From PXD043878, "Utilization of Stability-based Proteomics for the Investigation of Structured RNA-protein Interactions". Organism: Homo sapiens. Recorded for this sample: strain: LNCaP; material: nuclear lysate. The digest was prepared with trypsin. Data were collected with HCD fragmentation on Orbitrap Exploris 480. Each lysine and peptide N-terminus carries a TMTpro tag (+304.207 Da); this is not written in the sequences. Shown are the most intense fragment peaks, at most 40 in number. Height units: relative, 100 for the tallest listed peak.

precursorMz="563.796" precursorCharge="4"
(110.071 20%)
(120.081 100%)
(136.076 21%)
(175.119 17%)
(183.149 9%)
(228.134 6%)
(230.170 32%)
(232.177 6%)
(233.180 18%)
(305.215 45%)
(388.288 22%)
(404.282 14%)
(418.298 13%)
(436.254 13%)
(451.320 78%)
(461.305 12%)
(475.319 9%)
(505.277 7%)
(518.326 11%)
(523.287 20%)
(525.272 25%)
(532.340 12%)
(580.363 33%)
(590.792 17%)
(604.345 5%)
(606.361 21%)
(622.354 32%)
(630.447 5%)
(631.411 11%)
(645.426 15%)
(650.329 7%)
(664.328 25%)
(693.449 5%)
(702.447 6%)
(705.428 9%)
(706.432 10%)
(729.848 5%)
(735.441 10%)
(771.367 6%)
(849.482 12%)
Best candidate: MDRNVEMFMTIEK
Confidence in the match: 99%
Chemical formula: C85[13C]14H164N20[15N]4O28S3
Share of listed intensity explained: 50%
Cleavages seen: 8 of 12
Taxon: Homo sapiens
Fragment matches: F immonium (120.08); y1 (451.32); tag ion (305.22); y2 (580.36); b8++ (664.33); b6++ (525.27); a2 (523.29); b7++ (590.79); b1 (436.25); b10-H2O++ (771.37); b9++ (729.85); y3 (693.45)